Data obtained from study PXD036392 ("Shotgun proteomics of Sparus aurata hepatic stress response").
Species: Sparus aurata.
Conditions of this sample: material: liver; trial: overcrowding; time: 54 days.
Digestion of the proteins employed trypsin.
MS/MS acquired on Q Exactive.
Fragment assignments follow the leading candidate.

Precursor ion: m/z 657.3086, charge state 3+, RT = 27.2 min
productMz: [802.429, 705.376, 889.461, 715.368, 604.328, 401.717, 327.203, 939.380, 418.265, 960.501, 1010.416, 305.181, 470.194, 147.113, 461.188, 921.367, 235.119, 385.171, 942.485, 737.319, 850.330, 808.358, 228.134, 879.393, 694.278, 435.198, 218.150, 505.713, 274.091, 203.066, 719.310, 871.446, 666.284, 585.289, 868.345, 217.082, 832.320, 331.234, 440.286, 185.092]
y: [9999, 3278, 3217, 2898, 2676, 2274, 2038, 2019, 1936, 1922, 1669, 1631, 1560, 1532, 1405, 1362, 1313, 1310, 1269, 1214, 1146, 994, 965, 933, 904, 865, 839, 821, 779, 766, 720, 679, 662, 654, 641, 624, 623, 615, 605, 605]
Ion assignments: {"y1": 147.113, "int SP": 185.092, "b2": 203.066, "y2": 218.150, "int PH": 235.119, "y3": 305.181, "int PTGE": 385.171, "y8²⁺": 401.717, "y4": 418.265, "int PHEA": 435.198, "b10-H2O²⁺": 461.188, "b10²⁺": 470.194, "b11²⁺": 505.713, "int PTGELS": 585.289, "y6": 604.328, "a7": 666.284, "b7": 694.278, "y7": 705.376, "y8": 802.429, "b9-H2O": 850.330, "b9": 868.345, "y9-H2O": 871.446, "y9": 889.461, "b10-H2O": 921.367, "b10": 939.380, "y10-H2O": 942.485, "y10": 960.501, "b11": 1010.416}
Peptide call: SDPHEAGSSAAASPTGELSAK, probability 0.99
Modifications: none | Calculated monoisotopic mass: 1968.9025 Da | From protein: Adenosylhomocysteinase like 2 (AHCYL2, A0A671W028) | Location: 42-62 | Observed mass: 1968.904 Da